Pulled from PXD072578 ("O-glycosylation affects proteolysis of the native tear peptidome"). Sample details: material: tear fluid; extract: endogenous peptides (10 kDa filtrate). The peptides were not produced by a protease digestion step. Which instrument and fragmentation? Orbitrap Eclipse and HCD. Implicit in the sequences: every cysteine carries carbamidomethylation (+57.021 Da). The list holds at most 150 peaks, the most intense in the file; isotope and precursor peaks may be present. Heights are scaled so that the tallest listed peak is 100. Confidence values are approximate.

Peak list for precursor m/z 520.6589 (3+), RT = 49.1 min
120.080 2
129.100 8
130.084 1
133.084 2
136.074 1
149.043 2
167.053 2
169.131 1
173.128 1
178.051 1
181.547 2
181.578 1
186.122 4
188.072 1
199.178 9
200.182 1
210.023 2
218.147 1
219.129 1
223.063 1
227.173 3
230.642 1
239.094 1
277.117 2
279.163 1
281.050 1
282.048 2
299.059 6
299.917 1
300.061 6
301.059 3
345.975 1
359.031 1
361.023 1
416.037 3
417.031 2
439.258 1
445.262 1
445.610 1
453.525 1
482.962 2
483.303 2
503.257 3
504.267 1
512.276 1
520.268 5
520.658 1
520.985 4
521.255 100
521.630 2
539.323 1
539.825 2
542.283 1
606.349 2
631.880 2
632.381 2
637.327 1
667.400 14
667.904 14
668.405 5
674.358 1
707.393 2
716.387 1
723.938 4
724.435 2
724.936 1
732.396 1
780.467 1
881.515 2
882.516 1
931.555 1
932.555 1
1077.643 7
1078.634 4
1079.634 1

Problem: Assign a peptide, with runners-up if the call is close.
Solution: LLAGKPVFKFQLAK
Certainty: 0.99

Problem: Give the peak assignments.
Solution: immonium F = 120.080 | y1-H2O = 129.100 | y1-NH3 = 130.084 | a2 = 199.178 | a2 isotope = 200.182 | y2 = 218.147 | b2 = 227.173 | y13+++ = 482.962 | p+++ = 520.658 | y9++ = 539.323 | y9++ isotope = 539.825 | y5 = 606.349 | y11++ = 631.880 | y11++ isotope = 632.381 | y12++ = 667.400 | y12++ isotope = 667.904 | y12++ 2nd isotope = 668.405 | y13++ = 723.938 | y13++ isotope = 724.435 | y13++ 2nd isotope = 724.936 | y7 = 881.515 | y7 isotope = 882.516 | y9 = 1077.643